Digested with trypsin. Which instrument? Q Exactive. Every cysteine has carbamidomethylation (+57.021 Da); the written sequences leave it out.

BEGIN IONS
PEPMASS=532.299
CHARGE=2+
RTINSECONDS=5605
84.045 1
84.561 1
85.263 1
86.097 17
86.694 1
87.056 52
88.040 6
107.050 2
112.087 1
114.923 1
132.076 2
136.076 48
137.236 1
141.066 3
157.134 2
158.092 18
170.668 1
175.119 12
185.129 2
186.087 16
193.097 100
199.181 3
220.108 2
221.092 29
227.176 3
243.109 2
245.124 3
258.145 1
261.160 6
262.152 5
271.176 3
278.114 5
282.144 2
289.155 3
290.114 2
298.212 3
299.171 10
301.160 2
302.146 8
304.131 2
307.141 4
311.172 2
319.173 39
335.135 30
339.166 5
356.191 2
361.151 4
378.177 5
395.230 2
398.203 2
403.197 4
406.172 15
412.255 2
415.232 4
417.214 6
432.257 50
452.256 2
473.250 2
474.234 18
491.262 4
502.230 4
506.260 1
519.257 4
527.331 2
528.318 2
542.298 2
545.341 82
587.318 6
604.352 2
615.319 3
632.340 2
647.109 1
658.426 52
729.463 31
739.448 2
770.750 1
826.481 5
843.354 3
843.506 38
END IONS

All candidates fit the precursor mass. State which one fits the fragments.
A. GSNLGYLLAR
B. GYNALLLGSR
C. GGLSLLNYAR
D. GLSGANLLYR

The answer is GYNALLLGSR, option B.

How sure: secure, 99%
Annotation: 86.097 = L/I immonium, 87.056 = N immonium, 112.087 = R-17 immonium, 136.076 = Y immonium, 157.134 = AL-28 internal, 158.092 = y1-17, 175.119 = y1, 185.129 = AL internal, 186.087 = NA internal, 193.097 = a2, 199.181 = LL-28 internal, 221.092 = b2, 227.176 = LL internal, 245.124 = y2-17, 258.145 = LGS internal, 262.152 = y2, 278.114 = YN internal, 298.212 = ALL internal, 299.171 = NAL internal, 301.160 = y3-18, 302.146 = y3-17, 307.141 = a3, 319.173 = y3, 335.135 = b3, 378.177 = a4, 406.172 = b4, 412.255 = NALL internal, 415.232 = y4-17, 432.257 = y4, 491.262 = a5, 502.230 = b5-17, 519.257 = b5, 527.331 = y5-18, 528.318 = y5-17, 545.341 = y5, 615.319 = b6-17, 632.340 = b6, 658.426 = y6, 729.463 = y7, 826.481 = y8-17, 843.506 = y8